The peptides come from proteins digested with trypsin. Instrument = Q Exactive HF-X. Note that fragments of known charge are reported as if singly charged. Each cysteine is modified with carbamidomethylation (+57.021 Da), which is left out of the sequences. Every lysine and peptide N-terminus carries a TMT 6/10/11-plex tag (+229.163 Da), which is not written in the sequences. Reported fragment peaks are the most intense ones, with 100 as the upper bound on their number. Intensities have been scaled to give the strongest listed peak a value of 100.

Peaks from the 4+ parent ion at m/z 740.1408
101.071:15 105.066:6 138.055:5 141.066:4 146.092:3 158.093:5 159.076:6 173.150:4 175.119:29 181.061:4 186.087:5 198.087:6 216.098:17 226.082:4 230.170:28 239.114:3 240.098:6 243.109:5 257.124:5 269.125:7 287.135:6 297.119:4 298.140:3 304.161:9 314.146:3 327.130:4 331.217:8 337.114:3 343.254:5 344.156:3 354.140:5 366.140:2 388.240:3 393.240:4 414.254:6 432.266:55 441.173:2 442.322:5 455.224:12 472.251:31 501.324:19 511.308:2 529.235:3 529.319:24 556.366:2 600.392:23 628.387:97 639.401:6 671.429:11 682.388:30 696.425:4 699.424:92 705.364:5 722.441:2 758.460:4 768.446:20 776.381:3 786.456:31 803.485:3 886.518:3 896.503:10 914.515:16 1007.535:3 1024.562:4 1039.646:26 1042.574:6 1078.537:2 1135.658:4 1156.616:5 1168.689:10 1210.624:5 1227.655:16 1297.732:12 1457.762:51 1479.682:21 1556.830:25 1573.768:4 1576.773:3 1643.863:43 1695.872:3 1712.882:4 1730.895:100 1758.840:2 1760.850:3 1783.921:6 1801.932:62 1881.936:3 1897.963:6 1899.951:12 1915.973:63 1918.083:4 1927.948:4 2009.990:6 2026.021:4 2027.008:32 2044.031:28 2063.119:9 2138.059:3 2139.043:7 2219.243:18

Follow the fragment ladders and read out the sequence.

The precursor has m/z 740.1408 and charge 4+, which gives a neutral mass of 2956.534 Da.

y series | from C-terminus | start H2O + H+ (19.018):
y1 175.119: +156.101 = R
y2 304.161: +129.042 = E
y4 472.251: +168.090 = possibly A + P (order not shown)
y6 682.388: +210.137 = possibly L/I + P (order not shown)
y7 1039.646: +357.258 = K(+229.16)
y8 1168.689: +129.043 = E
y9 1297.732: +129.043 = E
y10 1457.762: +160.030 = C(+57.02)
y11 1556.830: +99.068 = V
y12 1643.863: +87.033 = S
y13 1730.895: +87.032 = S
y14 1801.932: +71.037 = A
y15 1915.973: +114.041 = N
y16 2044.031: +128.058 = Q
From the last y ion to the intact peptide (MH+): 913.51 = a gap, left open

b ladder from the N-terminus, baseline proton = 1.007:
b1 331.217: +330.210 = T with the terminal +229.16
b2 432.266: +101.049 = T
b3 529.319: +97.053 = P
b4 628.387: +99.068 = V
b5 699.424: +71.037 = A
b6 786.456: +87.032 = S
b7 914.515: +128.059 = Q
b8 1042.574: +128.059 = Q
b9 1156.616: +114.042 = N
b10 1227.655: +71.039 = A

Together the steps give TTPVASQQNASSVCEEK(210.137 Da)(168.090 Da)ER, with each open stretch written as its mass.

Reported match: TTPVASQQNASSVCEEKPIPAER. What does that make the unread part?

PI accounts for the 210.137 gap (calc. 210.137).
PA accounts for the 168.090 gap (calc. 168.090).
Calculated mass 2956.533 Da; observed 2956.534 Da.

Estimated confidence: 99%
Fragment ions:
- 1730.90: y13
- 628.39: b4
- 699.42: b5
- 1915.97: y15
- 1801.93: y14
- 432.27: b2
- 1457.76: y10
- 1643.86: y12
- 2027.01: y16-NH3
- 472.25: y4
- 786.46: b6
- 682.39: y6
- 175.12: y1
- 230.17: intact tag
- 2044.03: y16
- 1039.65: y7
- 1556.83: y11
- 529.32: b3
- 600.39: a4
- 768.45: b6-H2O
- 501.32: a3
- 216.10: SQ internal
- 914.52: b7
- 1227.66: b10
- 101.07: immonium Q
- 1297.73: y9
- 455.22: y4-NH3
- 671.43: a5
- 1168.69: y8
- 896.50: b7-H2O
- 304.16: y2
- 331.22: b1
- 159.08: AS internal
- 1042.57: b8
- 1783.92: y14-H2O
- 287.14: y2-NH3
- 414.25: b2-H2O
- 1897.96: y15-H2O
- 198.09: SQ-H2O internal
- 186.09: NA internal
- 243.11: QN internal
- 1210.62: b10-NH3
- 1156.62: b9
- 158.09: y1-NH3
- 257.12: QQ internal
- 1712.88: y13-H2O
- 758.46: a6
- 141.07: AS-H2O internal
- 1024.56: b8-H2O
- 2026.02: y16-H2O
- 298.14: PAE internal
- 776.38: CEEK internal
- 314.15: QNA internal
- 886.52: a7
- 344.16: SQQ internal
- 511.31: b3-H2O